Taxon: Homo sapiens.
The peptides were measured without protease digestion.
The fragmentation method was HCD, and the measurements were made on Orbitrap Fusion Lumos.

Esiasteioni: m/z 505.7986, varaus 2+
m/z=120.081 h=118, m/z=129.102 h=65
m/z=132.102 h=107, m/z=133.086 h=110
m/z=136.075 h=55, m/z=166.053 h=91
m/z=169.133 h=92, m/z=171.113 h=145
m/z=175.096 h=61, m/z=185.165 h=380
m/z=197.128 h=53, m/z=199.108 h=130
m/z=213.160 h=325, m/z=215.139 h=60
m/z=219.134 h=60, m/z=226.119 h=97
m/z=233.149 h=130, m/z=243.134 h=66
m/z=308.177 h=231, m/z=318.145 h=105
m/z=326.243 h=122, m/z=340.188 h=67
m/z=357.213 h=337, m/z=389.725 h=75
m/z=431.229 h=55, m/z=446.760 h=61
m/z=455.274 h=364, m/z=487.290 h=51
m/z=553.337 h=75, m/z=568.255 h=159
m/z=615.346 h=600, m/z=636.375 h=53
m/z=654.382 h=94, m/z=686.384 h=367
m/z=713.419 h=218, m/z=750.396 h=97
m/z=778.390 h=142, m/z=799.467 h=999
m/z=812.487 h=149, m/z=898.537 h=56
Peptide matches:
1) TPVDKLPQL 0.99
Formula: C46H79N11O14 | Precursor error: +1.8 ppm | Matched intensity: 28% | Cleavages seen: 5 of 8 | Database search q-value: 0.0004 | Source protein: Transcription initiation factor IIB (GTF2B, Q00403) | Protein positions: 308-316 | Organism: Homo sapiens | Order not shown by the fragments: D4-L6, P7-Q8
Peak assignments: 132.102 y1, 171.113 a2, 199.108 b2, 243.134 y2-NH3, 340.188 y3-NH3, 357.213 y3, 446.760 y8-NH3++, 455.274 y8++, 553.337 int. PVDKL, 636.375 b6-H2O, 654.382 b6, 713.419 y6, 812.487 y7